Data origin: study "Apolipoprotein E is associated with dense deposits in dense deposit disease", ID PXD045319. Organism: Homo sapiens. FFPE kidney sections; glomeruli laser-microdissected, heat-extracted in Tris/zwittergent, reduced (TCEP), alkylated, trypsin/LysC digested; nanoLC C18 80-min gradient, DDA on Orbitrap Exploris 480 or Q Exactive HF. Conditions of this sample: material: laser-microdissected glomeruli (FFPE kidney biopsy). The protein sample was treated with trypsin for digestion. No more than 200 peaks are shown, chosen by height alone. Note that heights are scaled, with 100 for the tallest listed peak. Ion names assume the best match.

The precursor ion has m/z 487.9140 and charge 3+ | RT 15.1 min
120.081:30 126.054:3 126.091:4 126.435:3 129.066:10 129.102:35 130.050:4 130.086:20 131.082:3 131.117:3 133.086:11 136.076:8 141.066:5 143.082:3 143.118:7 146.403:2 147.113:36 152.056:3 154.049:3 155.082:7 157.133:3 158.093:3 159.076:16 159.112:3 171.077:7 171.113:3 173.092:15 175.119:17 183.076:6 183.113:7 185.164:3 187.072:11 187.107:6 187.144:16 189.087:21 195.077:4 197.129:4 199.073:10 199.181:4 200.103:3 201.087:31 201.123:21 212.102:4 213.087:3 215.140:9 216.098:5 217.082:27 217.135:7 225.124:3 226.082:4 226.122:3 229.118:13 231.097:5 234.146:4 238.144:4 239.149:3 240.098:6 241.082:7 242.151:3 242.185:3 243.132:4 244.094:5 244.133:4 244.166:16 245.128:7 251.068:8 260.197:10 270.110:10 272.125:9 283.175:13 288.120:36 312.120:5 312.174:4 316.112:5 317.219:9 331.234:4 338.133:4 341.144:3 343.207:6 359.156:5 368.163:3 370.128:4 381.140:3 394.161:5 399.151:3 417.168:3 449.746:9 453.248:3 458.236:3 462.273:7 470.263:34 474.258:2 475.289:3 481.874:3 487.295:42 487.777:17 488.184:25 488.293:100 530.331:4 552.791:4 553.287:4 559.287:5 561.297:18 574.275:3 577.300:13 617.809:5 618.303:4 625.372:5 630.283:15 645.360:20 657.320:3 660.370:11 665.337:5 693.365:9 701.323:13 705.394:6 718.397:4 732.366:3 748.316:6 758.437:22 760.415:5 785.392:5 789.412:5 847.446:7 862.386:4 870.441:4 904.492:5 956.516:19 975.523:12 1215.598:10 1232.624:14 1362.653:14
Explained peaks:
- 147.11: y1
- 129.10: y1-H2O
- 201.12: a2
- 130.09: y1-NH3
- 1362.65: y12
- 577.30: y5
- 229.12: b2
- 975.52: y9
- 1215.60: y11-H2O
- 260.20: y2
- 462.27: y4
- 705.39: y6
- 904.49: y8
- 331.23: y3
- 552.79: y10++
- 242.19: y2-H2O
Best candidate: VEEEAAQKN[Deamidated]MALK
Chance of being right: 99%
Modifications: deamidation on N9
Formula: C61H104N16O23S
Precursor error: +1.4 ppm
Share of listed intensity explained: 17%
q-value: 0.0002
Organism: Homo sapiens